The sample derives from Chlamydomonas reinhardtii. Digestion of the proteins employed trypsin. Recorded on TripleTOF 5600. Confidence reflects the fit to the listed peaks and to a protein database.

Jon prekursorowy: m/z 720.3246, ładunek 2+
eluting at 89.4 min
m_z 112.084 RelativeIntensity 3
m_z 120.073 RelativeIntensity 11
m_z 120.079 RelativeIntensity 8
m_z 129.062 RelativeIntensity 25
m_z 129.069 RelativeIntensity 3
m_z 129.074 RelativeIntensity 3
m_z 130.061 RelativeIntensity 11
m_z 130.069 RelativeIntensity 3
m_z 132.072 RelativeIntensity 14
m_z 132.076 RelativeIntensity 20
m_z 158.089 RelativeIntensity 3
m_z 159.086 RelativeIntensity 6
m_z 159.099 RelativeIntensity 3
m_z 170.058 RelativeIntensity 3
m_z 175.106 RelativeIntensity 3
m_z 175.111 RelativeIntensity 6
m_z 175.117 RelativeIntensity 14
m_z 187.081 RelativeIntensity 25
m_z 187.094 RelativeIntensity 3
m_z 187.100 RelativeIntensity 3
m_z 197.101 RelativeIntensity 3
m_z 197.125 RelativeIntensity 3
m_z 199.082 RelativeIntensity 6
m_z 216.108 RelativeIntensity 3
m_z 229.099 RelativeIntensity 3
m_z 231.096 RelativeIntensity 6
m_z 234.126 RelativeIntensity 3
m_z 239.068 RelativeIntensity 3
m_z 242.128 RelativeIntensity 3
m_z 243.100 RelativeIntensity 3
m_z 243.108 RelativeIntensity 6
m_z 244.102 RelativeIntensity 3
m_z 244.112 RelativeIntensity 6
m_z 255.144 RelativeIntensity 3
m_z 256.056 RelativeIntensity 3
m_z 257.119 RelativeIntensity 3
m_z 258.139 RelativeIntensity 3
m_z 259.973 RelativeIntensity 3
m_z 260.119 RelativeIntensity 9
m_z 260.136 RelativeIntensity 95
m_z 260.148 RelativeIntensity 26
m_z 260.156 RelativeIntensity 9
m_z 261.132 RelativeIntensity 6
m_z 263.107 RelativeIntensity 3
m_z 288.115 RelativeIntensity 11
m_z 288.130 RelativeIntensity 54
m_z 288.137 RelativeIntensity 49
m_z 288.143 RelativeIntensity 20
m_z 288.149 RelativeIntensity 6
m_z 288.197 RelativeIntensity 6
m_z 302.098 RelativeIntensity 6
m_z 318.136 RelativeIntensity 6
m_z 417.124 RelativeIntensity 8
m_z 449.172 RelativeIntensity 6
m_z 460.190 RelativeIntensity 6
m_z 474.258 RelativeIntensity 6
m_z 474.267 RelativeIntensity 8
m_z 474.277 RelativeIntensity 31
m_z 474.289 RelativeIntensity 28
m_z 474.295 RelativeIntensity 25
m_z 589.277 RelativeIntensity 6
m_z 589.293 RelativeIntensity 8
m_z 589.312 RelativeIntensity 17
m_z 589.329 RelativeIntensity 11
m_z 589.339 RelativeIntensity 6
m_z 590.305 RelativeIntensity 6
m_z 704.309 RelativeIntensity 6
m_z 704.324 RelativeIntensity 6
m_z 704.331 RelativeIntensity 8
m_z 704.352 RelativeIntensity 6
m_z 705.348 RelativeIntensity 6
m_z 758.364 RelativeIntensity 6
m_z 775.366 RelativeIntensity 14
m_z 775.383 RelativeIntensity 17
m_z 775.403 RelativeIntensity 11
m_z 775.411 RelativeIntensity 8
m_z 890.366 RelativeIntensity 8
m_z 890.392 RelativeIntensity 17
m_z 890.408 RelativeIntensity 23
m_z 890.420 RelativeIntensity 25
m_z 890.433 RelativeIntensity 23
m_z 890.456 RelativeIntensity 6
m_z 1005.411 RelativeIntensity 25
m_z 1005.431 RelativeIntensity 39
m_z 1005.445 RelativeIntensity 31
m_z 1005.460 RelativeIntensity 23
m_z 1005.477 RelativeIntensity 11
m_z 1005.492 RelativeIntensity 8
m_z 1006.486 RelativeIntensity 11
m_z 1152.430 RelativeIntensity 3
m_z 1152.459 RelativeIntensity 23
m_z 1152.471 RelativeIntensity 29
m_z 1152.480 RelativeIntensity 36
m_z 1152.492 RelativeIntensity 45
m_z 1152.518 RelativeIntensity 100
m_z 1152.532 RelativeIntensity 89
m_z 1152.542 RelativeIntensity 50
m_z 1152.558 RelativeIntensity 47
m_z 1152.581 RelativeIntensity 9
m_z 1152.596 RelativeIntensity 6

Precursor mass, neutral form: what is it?
1438.635 Da, obtained as 2 × (m/z − 1.00728).

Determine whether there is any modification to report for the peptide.
None.

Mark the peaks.
- y1 +R, 175.117
- y3 +WL, 474.277
- y4 +D, 589.312
- y5 +D, 704.331
- y6 +A, 775.366
- y7 +D, 890.408
- y8 +D, 1005.431
- y9 +F, 1152.492
- b2 +TW, 288.137
- b9, 1152.430
- a2, 260.136
- int(DDA), 302.098
- int(DDAD), 417.124
- F immonium, 120.079

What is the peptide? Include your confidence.
TWFDDADDWLR (high)